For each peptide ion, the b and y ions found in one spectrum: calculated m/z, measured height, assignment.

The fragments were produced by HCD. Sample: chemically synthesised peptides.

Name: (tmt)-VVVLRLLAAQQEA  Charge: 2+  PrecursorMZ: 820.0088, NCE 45
[219.098, 3] "y2"
[329.239, 93] "b1"
[347.156, 2] "y3"
[428.307, 88] "b2"
[455.326, 10] "b6++"
[511.868, 13] "b7++"
[527.375, 100] "b3"
[547.387, 12] "b8++"
[582.905, 7] "b9++"
[640.460, 38] "b4"
[646.934, 10] "b10++"
[710.964, 4] "b11++"
[796.561, 7] "b5"
[909.645, 3] "b6"
[999.558, 3] "y9"
[1022.729, 4] "b7"
[1093.766, 4] "b8"
[1112.642, 5] "y10"
[1164.803, 5] "b9"
[1211.711, 6] "y11"
[1292.862, 4] "b10"
[1310.779, 11] "y12"

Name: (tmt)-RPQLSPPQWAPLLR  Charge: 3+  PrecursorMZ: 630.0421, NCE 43
[175.119, 100] "y1"
[193.639, 5] "b1++"
[242.166, 6] "b2++"
[249.674, 10] "y4++"
[288.203, 10] "y2"
[306.195, 30] "b3++"
[362.737, 13] "b4++"
[386.271, 28] "b1"
[401.287, 8] "y3"
[406.253, 52] "b5++"
[454.779, 44] "b6++"
[483.324, 23] "b2"
[490.787, 9] "y8++"
[498.340, 76] "y4"
[503.306, 21] "b7++"
[539.314, 17] "y9++"
[567.335, 77] "b8++"
[569.377, 63] "y5"
[611.383, 15] "b3"
[660.375, 25] "b9++"
[695.893, 18] "b10++"
[724.467, 7] "b4"
[755.456, 69] "y6"
[811.499, 24] "b5"
[883.515, 35] "y7"
[980.568, 78] "y8"
[1077.620, 27] "y9"
[1133.663, 15] "b8"
[1164.652, 6] "y10"

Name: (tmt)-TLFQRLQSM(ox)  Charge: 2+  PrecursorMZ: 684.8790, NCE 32
[166.053, 52] "y1"
[253.085, 49] "y2"
[331.218, 60] "b1"
[438.269, 57] "b5++"
[444.302, 55] "b2"
[494.811, 15] "b6++"
[558.840, 79] "b7++"
[591.370, 61] "b3"
[602.356, 100] "b8++"
[719.429, 51] "b4"
[778.388, 12] "y6"
[875.530, 10] "b5"
[925.456, 24] "y7"
[988.614, 13] "b6"
[1038.540, 33] "y8"
[1116.673, 12] "b7"

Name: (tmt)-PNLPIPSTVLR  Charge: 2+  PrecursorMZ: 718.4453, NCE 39
[175.119, 84] "y1"
[288.203, 8] "y2"
[327.223, 2] "b1"
[387.271, 5] "y3"
[441.266, 86] "b2"
[488.319, 5] "y4"
[554.350, 86] "b3"
[575.351, 2] "y5"
[651.403, 14] "b4"
[672.404, 34] "y6"
[764.487, 87] "b5"
[785.488, 5] "y7"
[882.541, 100] "y8"
[948.572, 5] "b7"
[995.625, 13] "y9"
[1049.619, 10] "b8"
[1109.668, 10] "y10"
[1148.688, 7] "b9"
[1261.772, 13] "b10"

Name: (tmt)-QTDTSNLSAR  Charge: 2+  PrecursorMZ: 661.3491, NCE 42
[175.119, 100] "y1"
[246.156, 11] "y2"
[333.188, 15] "y3"
[358.229, 60] "b1"
[446.272, 14] "y4"
[459.276, 10] "b2"
[560.315, 9] "y5"
[574.303, 81] "b3"
[647.347, 22] "y6"
[675.351, 24] "b4"
[748.395, 100] "y7"
[762.383, 27] "b5"
[863.422, 19] "y8"
[876.426, 74] "b6"
[964.469, 34] "y9"
[989.510, 12] "b7"
[1076.542, 12] "b8"

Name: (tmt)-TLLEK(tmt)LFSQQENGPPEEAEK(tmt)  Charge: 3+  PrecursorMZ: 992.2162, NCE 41
[331.218, 60] "b1"
[376.276, 100] "y1"
[444.302, 60] "b2"
[466.250, 17] "y6++"
[505.318, 47] "y2"
[514.777, 26] "y7++"
[522.347, 45] "b5++"
[557.386, 39] "b3"
[576.355, 68] "y3"
[578.889, 44] "b6++"
[652.423, 41] "b7++"
[686.429, 49] "b4"
[695.939, 24] "b8++"
[705.398, 51] "y4"
[759.968, 27] "b9++"
[823.998, 19] "b10++"
[834.441, 18] "y5"
[888.519, 18] "b11++"
[931.493, 64] "y6"
[945.540, 15] "b12++"
[974.051, 8] "b13++"
[1028.546, 39] "y7"
[1043.687, 25] "b5"
[1085.568, 27] "y8"
[1156.771, 11] "b6"
[1199.611, 7] "y9"
[1303.839, 9] "b7"
[1328.653, 5] "y10"

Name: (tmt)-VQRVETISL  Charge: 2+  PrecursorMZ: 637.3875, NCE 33
[132.102, 11] "y1"
[219.134, 63] "y2"
[329.239, 20] "b1"
[332.218, 5] "y3"
[356.737, 5] "b4++"
[421.258, 54] "b5++"
[433.266, 3] "y4"
[457.297, 6] "b2"
[471.782, 65] "b6++"
[528.324, 89] "b7++"
[571.840, 100] "b8++"
[613.398, 5] "b3"
[817.478, 3] "y7"
[841.509, 8] "b5"
[942.557, 11] "b6"
[945.536, 15] "y8"
[1055.641, 13] "b7"
[1142.673, 3] "b8"

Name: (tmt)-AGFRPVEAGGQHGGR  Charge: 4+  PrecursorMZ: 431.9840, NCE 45
[120.081, 16] "immonium F"
[175.119, 43] "y1"
[213.614, 21] "y4++"
[232.140, 11] "y2"
[289.162, 100] "y3"
[301.207, 14] "b1"
[331.203, 13] "b4++"
[358.229, 27] "b2"
[379.729, 5] "b5++"
[426.221, 27] "y4"
[429.263, 12] "b6++"
[493.785, 27] "b7++"
[505.297, 18] "b3"
[529.303, 6] "b8++"
[557.814, 10] "b9++"
[586.325, 4] "b10++"
[611.301, 2] "y6"
[661.398, 1] "b4"
[668.322, 4] "y7"
[712.861, 1] "y14++"
[739.359, 4] "y8"
[868.402, 3] "y9"
[1064.523, 1] "y11"

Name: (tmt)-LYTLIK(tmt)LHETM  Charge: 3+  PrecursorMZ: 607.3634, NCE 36
[150.058, 7] "y1"
[251.106, 3] "y2"
[343.254, 7] "b1"
[506.318, 5] "b2"
[517.208, 6] "y4"
[595.899, 100] "b6++"
[607.365, 37] "b3"
[652.441, 82] "b7++"
[720.449, 17] "b4"
[720.971, 12] "b8++"
[785.492, 3] "b9++"
[833.533, 3] "b5"
[987.549, 3] "y6"

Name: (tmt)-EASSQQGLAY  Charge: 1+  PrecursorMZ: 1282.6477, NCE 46
[182.081, 3] "y1"
[253.118, 1] "y2"
[359.213, 100] "b1"
[430.250, 52] "b2"
[517.282, 42] "b3"
[604.314, 17] "b4"
[732.373, 12] "b5"
[860.431, 5] "b6"
[917.453, 2] "b7"

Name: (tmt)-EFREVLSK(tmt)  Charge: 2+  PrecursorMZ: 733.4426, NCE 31
[359.213, 8] "b1"
[376.276, 21] "y1"
[463.308, 10] "y2"
[506.281, 2] "b2"
[545.808, 3] "b7++"
[554.340, 100] "y7++"
[576.392, 6] "y3"
[662.382, 9] "b3"
[791.425, 8] "b4"
[804.503, 10] "y5"
[890.493, 2] "b5"
[1003.577, 7] "b6"
[1090.609, 9] "b7"
[1107.672, 6] "y7"

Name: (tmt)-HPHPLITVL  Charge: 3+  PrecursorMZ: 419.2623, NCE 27
[132.102, 86] "y1"
[231.170, 11] "y2"
[301.174, 29] "b3++"
[349.700, 18] "b4++"
[367.229, 18] "b1"
[406.242, 100] "b5++"
[462.784, 79] "b6++"
[513.308, 57] "b7++"
[562.843, 14] "b8++"
[601.341, 68] "b3"

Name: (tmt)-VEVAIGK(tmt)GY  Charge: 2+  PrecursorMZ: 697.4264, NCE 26
[329.239, 60] "b1"
[458.281, 74] "b2"
[557.350, 74] "b3"
[578.379, 86] "b7++"
[606.889, 34] "b8++"
[628.387, 57] "b4"
[653.382, 92] "y4"
[741.471, 71] "b5"
[766.466, 51] "y5"
[798.492, 16] "b6"
[837.503, 100] "y6"
[936.572, 75] "y7"
[1065.614, 92] "y8"